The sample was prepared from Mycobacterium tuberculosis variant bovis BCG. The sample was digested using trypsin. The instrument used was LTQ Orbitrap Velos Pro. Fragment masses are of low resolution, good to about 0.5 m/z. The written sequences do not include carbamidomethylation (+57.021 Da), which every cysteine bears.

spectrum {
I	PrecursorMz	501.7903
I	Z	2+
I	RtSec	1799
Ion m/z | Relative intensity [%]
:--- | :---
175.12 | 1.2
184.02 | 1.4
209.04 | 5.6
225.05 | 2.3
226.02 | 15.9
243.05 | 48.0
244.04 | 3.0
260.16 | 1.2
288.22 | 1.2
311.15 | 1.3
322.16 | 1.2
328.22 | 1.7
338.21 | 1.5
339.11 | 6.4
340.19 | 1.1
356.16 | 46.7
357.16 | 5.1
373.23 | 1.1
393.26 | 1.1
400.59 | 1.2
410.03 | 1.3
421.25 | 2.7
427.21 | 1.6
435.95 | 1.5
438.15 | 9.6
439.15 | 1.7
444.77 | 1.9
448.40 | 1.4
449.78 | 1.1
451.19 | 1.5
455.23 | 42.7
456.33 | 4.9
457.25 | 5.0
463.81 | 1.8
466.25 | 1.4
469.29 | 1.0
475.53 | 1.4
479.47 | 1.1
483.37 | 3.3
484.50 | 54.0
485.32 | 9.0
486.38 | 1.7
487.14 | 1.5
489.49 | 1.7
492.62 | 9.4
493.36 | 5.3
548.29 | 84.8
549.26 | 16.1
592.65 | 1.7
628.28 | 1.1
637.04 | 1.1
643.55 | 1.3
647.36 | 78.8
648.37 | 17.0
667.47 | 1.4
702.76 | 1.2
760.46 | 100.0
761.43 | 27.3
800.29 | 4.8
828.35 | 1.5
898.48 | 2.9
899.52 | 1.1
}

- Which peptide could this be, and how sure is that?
  NQIVPYLR (confident)

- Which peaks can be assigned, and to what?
  760.46: y6 | 548.29: y4 | 647.36: y5 | 243.05: b2 | 356.16: b3 | 455.23: b4 | 761.43: y6 M+1 | 648.37: y5 M+1 | 549.26: y4 M+1 | 226.02: b2-NH3 | 438.15: b4-NH3 | 492.62: parent-H2O^2 | 339.11: b3-NH3 | 357.16: b3 M+1 | 456.33: b4 M+1 | 225.05: b2-H2O | 439.15: b4-NH3 M+1

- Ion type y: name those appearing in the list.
  y4, y5 and y6.

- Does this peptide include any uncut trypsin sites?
  The peptide contains none.